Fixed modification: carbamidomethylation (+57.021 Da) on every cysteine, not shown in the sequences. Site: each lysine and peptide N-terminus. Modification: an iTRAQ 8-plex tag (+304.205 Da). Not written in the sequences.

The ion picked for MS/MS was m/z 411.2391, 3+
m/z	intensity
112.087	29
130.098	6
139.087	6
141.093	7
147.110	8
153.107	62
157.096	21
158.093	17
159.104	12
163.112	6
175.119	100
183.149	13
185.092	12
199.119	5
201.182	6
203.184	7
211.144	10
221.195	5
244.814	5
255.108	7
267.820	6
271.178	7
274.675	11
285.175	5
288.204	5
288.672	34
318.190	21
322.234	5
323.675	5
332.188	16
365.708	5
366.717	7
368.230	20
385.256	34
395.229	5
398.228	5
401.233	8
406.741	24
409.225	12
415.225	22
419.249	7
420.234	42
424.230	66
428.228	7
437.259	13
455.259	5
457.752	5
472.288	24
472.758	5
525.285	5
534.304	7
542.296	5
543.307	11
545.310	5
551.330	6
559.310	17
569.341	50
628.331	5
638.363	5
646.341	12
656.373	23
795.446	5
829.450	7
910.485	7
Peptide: DRSPSPLR
Reliability: high, 99%
PTMs: only the fixed ones
Theoretical neutral mass: 1230.6987 Da
Matched intensity: 70%
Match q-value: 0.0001
Species: Capra hircus
Fragment ions:
175.119 → y1+ +R
288.204 → y2+ +L
385.256 → y3+ +P
472.288 → y4+ +S
569.341 → y5+ +P
285.175 → y5++
656.373 → y6+ +S
406.741 → y7++ +R
420.234 → b1+ +D
288.672 → b2++ +R
332.188 → b3++ +S
424.230 → b5++ +PS
472.758 → b6++ +P
158.093 → y1-NH3+
271.178 → y2-NH3+
368.230 → y3-NH3+
455.259 → y4-NH3+
551.330 → y5-H2O+
638.363 → y6-H2O+
795.446 → y7-NH3+
398.228 → y7-NH3++
559.310 → b2-NH3+
646.341 → b3-NH3+
323.675 → b3-NH3++
829.450 → b5-H2O+
415.225 → b5-H2O++
157.096 → internal SP-CO
183.149 → internal PL-CO
185.092 → internal SP
211.144 → internal PL
395.229 → internal PSPL
428.228 → internal RSPS
112.087 → R-NH3 immonium

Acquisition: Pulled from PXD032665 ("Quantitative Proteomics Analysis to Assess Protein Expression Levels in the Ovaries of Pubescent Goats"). The sample under study is from Capra hircus. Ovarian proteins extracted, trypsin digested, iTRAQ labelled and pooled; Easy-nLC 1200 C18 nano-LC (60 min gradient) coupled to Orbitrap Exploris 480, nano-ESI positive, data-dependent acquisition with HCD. Sample details: strain: Anhui white goat; material: ovary; itraq mix: prepubertal and pubertal ovaries. The protease here was trypsin.